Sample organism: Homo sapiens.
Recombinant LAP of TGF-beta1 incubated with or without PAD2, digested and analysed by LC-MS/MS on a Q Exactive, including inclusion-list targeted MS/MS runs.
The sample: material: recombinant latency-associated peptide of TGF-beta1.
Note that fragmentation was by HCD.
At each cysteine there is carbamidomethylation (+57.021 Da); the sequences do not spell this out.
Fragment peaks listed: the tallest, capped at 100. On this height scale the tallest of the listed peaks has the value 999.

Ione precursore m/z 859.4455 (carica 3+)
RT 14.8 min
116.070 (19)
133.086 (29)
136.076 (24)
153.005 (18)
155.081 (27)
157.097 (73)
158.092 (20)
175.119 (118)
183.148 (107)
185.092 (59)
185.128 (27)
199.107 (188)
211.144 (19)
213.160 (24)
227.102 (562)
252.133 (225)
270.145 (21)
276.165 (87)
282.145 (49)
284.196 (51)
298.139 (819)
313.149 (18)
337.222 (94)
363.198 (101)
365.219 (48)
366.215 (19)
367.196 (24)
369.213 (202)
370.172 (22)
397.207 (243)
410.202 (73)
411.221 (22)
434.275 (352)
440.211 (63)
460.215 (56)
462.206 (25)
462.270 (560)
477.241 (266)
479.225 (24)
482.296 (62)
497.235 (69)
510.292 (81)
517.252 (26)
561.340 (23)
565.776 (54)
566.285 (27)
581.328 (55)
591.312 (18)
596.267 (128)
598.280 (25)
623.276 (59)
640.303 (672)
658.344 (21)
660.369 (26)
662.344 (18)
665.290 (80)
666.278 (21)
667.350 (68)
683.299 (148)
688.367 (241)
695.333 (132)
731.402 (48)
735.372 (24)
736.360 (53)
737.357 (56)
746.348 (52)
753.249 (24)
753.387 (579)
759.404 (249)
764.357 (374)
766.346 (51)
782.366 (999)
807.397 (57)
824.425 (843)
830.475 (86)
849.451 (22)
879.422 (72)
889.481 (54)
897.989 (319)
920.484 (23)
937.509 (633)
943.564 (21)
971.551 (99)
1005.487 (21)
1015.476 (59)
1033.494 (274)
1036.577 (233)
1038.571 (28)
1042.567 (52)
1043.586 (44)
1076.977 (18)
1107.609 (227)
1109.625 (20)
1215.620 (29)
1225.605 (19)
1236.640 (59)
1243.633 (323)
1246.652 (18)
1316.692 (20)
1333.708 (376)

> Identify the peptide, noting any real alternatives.
SPPSQGEVPPGPLPEAVLALYNSTR - firm, 98%

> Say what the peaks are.
782.37 b8
824.43 y7
298.14 int(PEA)
640.30 y5
937.51 y8
753.39 y6
227.10 int(PE)
462.27 int(PPGPL)
1333.71 y12
764.36 b8-H2O
1243.63 b13
897.99 y17(2+)
1033.49 b11
477.24 y4
397.21 int(PEAV)
1036.58 y9
1107.61 y10
252.13 int(PPG)
199.11 int(PE-CO)
683.30 b7
596.27 int(PPSQGE)
175.12 y1
183.15 int(PL-CO)
363.20 y3
276.17 y2
510.29 int(PEAVL)
665.29 b7-H2O
157.10 a2
410.20 int(PPSQ)
879.42 b9
497.24 b5
185.09 b2
1015.48 b11-H2O
623.28 y5-NH3
807.40 y7-NH3
460.22 y4-NH3
581.33 int(PEAVLA)
889.48 y17-NH3(2+)
736.36 y6-NH3
284.20 int(AVL)
282.15 b3
365.22 int(PGPL)
155.08 int(PG)
185.13 int(LA)
598.28 int(PSQGEV)
735.37 y6-H2O
136.08 immonium Y
479.23 b5-H2O
213.16 int(VL)
920.48 y8-NH3
411.22 int(LPEA)
370.17 int(PSQG)
666.28 b7-NH3
158.09 y1-NH3
1316.69 y12-NH3
211.14 int(PL)
591.31 int(PGPLPE)
313.15 int(PSQ)

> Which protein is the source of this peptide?
Transforming growth factor beta-1 proprotein (TGFB1, P01137), residues 61 to 85.

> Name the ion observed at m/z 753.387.
That peak, m/z 753.387, is y6: the last 6 residues (LYNSTR), charge 1+.

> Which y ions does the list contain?
y1, y2, y3, y4, y5, y6, y7, y8, y9, y10, y12 and y17.

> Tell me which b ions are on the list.
b2, b3, b5, b7, b8, b9, b11 and b13.